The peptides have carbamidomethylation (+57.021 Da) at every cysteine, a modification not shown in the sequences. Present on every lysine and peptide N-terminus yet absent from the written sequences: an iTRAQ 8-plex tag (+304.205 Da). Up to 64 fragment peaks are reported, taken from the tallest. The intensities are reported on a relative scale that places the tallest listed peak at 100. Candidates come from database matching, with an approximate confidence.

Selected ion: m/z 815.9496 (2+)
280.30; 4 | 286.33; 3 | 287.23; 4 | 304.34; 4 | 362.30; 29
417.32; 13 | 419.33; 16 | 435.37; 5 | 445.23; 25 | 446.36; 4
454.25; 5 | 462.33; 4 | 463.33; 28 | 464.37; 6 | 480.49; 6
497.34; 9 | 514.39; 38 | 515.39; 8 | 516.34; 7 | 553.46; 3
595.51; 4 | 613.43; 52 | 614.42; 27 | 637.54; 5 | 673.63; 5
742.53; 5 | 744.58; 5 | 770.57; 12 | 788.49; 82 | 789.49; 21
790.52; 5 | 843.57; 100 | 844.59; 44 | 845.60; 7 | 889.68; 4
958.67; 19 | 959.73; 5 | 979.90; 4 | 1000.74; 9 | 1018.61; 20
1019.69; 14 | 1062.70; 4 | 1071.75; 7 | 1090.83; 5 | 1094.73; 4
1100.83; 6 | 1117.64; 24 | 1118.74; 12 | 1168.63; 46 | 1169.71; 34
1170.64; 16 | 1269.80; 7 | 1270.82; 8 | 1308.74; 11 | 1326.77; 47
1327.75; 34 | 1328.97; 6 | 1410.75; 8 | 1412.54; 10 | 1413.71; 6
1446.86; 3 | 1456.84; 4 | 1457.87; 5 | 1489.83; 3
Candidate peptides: {"GTPLDTEVPLER": "99%"}
Modified residues: only the fixed ones | Monoisotopic mass: 1629.8881 Da | Intensity explained: 73% | Bond coverage: 11 of 11 | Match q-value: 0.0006 | Source protein: Pyruvate carboxylase, mitochondrial (Pc, P52873) | Protein positions: 819-830 | Precursor neutral mass: 1629.885 Da
Fragment annotation: y2 +ER at 304.34 | y3 +L at 417.32 | y4 +P at 514.39 | y5 +V at 613.43 | y6 +E at 742.53 | y7 +T at 843.57 | y8 +D at 958.67 | y9 +L at 1071.75 | y10 +P at 1168.63 | y11 +T at 1269.80 | b1 +G at 362.30 | b2 +T at 463.33 | b5 +PLD at 788.49 | b6 +T at 889.68 | b7 +E at 1018.61 | b8 +V at 1117.64 | b11 +PLE at 1456.84 | y2-H2O at 286.33 | y2-NH3 at 287.23 | y4-NH3 at 497.34 | y5-H2O at 595.51 | b2-H2O at 445.23 | b5-H2O at 770.57 | a2 at 435.37 | b2 M+1 at 464.37 | y4 M+1 at 515.39 | y5 M+1 at 614.42 | b5 M+1 at 789.49 | y7 M+1 at 844.59 | y8 M+1 at 959.73 | b7 M+1 at 1019.69 | b8 M+1 at 1118.74 | y10 M+1 at 1169.71

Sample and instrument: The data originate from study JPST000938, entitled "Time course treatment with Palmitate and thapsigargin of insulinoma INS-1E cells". Material from Rattus rattus was analysed. The sample: material: INS-1E insulinoma cells; strain: INS-1E. The protease used was trypsin. Measured on LTQ Orbitrap Velos (CID). Expect fragment mass errors of up to 0.5 m/z.